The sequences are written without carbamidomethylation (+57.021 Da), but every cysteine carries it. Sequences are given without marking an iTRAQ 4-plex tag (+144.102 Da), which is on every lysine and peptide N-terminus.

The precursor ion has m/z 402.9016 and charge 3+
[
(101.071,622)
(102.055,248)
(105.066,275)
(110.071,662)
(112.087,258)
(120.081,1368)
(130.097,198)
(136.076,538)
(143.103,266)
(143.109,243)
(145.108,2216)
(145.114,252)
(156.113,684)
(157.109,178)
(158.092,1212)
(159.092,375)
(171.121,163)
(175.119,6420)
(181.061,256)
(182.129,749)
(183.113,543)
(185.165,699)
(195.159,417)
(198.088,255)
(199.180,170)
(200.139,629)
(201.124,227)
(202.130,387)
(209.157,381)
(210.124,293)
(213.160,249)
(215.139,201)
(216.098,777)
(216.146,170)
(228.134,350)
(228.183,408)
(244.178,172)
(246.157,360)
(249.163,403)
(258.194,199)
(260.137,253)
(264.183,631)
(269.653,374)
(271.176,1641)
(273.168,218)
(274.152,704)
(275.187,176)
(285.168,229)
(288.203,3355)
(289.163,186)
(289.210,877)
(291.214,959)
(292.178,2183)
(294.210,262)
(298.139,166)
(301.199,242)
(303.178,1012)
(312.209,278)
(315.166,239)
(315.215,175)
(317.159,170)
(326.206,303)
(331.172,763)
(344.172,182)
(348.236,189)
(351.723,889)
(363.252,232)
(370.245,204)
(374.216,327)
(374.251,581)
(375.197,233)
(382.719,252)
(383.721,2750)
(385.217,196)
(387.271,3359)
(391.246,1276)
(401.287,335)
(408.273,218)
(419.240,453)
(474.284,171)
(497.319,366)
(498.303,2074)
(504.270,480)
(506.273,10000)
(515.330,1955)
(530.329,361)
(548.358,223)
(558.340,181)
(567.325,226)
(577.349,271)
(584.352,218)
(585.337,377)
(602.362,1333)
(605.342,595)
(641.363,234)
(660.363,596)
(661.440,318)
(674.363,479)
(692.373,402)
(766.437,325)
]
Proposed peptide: FVDVSQVIR
Confidence in the match: near certain, 99%
Monoisotopic mass: 1205.6890 Da | Precursor mass error: -5.0 ppm | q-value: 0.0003 | Protein: Glutathione hydrolase 1 proenzyme (Ggt1, Q60928) | Location: 334-342 | Organism: Mus musculus | Measured neutral mass: 1205.683 Da | Residues the ladder does not order: none
Explained peaks:
506.273: b3
175.119: y1
387.271: y3
288.203: y2
145.108: cleaved tag
292.178: b1
498.303: y4-NH3
515.330: y4
271.176: y2-NH3
120.081: immonium F
602.362: y5
391.246: b2
158.092: y1-NH3
216.098: int(SQ)
185.165: int(VI-CO)
264.183: a1
200.139: int(QV-CO)
101.071: immonium Q
605.342: b4
674.363: b5-H2O
692.373: b5
585.337: y5-NH3
497.319: y4-H2O
228.134: int(QV)
577.349: a4
112.087: immonium R-NH3
198.088: int(SQ-H2O)
213.160: int(VI)
315.166: int(VSQ)
363.252: a2
584.352: y5-H2O
370.245: y3-NH3
157.109: y1-H2O

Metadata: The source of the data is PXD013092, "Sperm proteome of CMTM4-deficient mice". Sample organism: Mus musculus. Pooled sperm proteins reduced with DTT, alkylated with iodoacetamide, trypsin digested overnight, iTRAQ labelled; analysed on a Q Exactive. Sample conditions: material: sperm; itraq mix: Cmtm4 knockout and wild type. Protease for the digest: trypsin. Tandem mass spectra were obtained on Q Exactive.